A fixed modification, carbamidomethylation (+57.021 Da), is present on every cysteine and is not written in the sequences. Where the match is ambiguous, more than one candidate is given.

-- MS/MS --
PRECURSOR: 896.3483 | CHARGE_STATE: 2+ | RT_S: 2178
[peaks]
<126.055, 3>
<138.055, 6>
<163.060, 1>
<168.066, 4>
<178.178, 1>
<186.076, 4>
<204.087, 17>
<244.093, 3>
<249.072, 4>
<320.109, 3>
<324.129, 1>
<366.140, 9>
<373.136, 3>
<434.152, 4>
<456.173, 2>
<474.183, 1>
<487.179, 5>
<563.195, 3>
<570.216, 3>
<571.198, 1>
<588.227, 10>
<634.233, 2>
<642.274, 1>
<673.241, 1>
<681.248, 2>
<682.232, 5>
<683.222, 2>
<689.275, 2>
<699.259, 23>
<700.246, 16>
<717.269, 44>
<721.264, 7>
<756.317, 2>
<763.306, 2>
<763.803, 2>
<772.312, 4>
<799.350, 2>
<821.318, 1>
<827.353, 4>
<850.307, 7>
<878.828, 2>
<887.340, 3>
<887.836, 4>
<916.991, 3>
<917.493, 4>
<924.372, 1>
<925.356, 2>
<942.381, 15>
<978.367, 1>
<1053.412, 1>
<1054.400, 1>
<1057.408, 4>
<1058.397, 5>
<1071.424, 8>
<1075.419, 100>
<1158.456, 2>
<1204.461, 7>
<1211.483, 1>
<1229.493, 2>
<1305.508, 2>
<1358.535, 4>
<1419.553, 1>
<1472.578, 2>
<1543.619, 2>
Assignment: NEENTEPGAESAENADD (confidence 99%)
Molecular formula: C68H102N20O37 | Calculated mass: 1790.6715 Da | Precursor error: +5.9 ppm | Bond coverage: 13 of 16 | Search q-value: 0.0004 | Specificity: one end was not made by the enzyme | Residues the ladder does not order: N1-E2, G8-A9
Annotation: 249.072 is y2 | 320.109 is y3 | 434.152 is y4 | 563.195 is y5 | 634.233 is y6 | 721.264 is y7 | 850.307 is y8 | 978.367 is y10 | 1075.419 is y11 | 1204.461 is y12 | 1305.508 is y13 | 1419.553 is y14 | 244.093 is b2 | 373.136 is b3 | 487.179 is b4 | 588.227 is b5 | 717.269 is b6 | 942.381 is b9 | 1071.424 is b10 | 1158.456 is b11 | 1229.493 is b12 | 1358.535 is b13 | 1472.578 is b14 | 1543.619 is b15 | 1057.408 is y11-H2O | 1058.397 is y11-NH3 | 570.216 is b5-H2O | 571.198 is b5-NH3 | 699.259 is b6-H2O | 700.246 is b6-NH3 | 924.372 is b9-H2O | 925.356 is b9-NH3 | 1053.412 is b10-H2O | 1054.400 is b10-NH3 | 1211.483 is b12-H2O | 689.275 is a6 | 887.340 is precursor-H2O++ | 887.836 is precursor-NH3++ | 474.183 is internal-EENT

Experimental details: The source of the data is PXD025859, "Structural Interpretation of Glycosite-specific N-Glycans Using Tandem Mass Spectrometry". Sample conditions: organism: Mus musculus; material: brain; treatment: sialidase. The protein sample was treated with trypsin for digestion. The instrument was Orbitrap Fusion Lumos, and the fragmentation method was HCD.